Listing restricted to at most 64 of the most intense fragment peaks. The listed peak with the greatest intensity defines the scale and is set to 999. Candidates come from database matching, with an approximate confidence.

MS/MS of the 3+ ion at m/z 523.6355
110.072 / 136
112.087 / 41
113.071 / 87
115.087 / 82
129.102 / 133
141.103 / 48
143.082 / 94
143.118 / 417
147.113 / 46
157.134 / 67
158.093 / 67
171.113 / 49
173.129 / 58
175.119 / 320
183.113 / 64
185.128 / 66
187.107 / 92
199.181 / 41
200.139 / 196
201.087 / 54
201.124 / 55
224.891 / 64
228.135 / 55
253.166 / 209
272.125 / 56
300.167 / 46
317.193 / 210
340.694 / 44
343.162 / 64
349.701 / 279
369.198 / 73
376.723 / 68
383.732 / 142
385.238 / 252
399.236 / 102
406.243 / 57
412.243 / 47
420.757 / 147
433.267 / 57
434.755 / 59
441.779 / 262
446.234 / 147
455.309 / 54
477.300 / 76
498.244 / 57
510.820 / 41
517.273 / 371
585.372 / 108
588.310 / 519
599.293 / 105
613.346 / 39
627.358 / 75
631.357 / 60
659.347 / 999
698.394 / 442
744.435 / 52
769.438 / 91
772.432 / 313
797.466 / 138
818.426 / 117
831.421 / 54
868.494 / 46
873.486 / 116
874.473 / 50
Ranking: {"IRK[+57.0215]QDVIAAAEAAR": 0.45, "[+57.0215]-IRKQDVIAAAEAAR": 0.40}
The fragments leave the site open.
Precursor neutral mass: 1567.885 Da
Peaks accounted for, taking the likeliest candidate:
* 112.09 = immonium R-NH3
* 115.09 = internal AA-CO
* 143.08 = internal AA
* 157.13 = internal IA-CO
* 158.09 = y1-NH3
* 175.12 = y1
* 185.13 = internal IA
* 201.09 = internal AE
* 253.17 = b2-NH3
* 272.13 = internal AAE
* 300.17 = y3-NH3
* 317.19 = y3
* 340.69 = b5-H2O++
* 343.16 = internal QDV
* 349.70 = b5++
* 399.24 = b6++
* 446.23 = y4
* 455.31 = b3
* 517.27 = y5
* 588.31 = y6
* 659.35 = y7
* 698.39 = b5
* 772.43 = y8
* 797.47 = b6

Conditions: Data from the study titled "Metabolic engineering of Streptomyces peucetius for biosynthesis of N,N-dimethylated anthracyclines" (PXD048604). Derived from Streptomyces peucetius subsp. caesius. Proteolytic enzyme: trypsin. Run on Q Exactive HF, fragmented with HCD.